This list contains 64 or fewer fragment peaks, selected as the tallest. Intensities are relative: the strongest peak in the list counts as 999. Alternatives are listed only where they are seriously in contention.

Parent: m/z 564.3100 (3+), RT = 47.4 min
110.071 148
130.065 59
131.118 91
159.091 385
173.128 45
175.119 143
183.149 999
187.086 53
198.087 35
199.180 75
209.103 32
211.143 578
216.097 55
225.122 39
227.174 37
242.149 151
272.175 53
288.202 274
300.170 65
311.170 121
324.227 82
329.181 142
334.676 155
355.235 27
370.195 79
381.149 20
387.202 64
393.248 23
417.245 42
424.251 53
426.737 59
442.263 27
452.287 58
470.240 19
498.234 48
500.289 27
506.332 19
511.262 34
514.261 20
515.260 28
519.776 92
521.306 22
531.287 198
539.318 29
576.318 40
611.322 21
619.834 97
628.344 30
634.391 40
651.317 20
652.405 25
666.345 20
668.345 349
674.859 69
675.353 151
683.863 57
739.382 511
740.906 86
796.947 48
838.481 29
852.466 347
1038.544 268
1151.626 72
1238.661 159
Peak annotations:
a2 183.149
b2 211.143
y6 739.382
immonium W 159.091
y5 668.345
y7 852.466
y2 288.202
y8 1038.544
y4 531.287
y10 1238.661
y5++ 334.676
y11-NH3++ 675.353
int(LQ) 242.149
immonium H 110.071
y1 175.119
int(LQS) 329.181
int(LQS-H2O) 311.170
y10++ 619.834
y8++ 519.776
b3 324.227
y6++ 370.195
int(LL-CO) 199.180
y9 1151.626
y11-H2O++ 674.859
int(LW) 300.170
int(SLW) 387.202
y7++ 426.737
b4 452.287
y11++ 683.863
int(QS) 216.097
int(LW-CO) 272.175
y13++ 796.947
y3 417.245
b6-H2O 634.391
y9++ 576.318
int(LL) 227.174
int(QS-H2O) 198.087
y8-NH3++ 511.262
int(AH) 209.103
b11-H2O++ 628.344
b7 838.481
b5 539.318
int(QSLW) 515.260
int(LLQS) 442.263
int(LLQ) 355.235
int(SLWL) 500.289
b6 652.405
b5-H2O 521.306
y10-NH3++ 611.322
int(HNE) 381.149
y4-NH3 514.261
y5-NH3 651.317
Best candidate: PLLQSLWLAHNEIR picked at isotope +1
How sure: high, 90%
Mods: none; Molecular formula: C78H124N22O20; Calculated monoisotopic mass: 1688.9362 Da; Share of listed intensity explained: 92%; Bond coverage: 13 of 13; Protein match: Immunoglobulin superfamily containing leucine-rich repeat protein (ISLR, O14498); Protein positions: 74-87; Taxon: Homo sapiens; Measured neutral mass: 1689.908 Da (M+1 peak); Residues whose order the peaks leave open: none

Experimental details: organism=Homo sapiens. The sample: material: urine; clinical group: healthy; extract: protein fraction (ultrafiltration retentate, digested); fraction: fraction 6; method: LC-MS/MS, Q Exactive. The peptide ions were fragmented by HCD.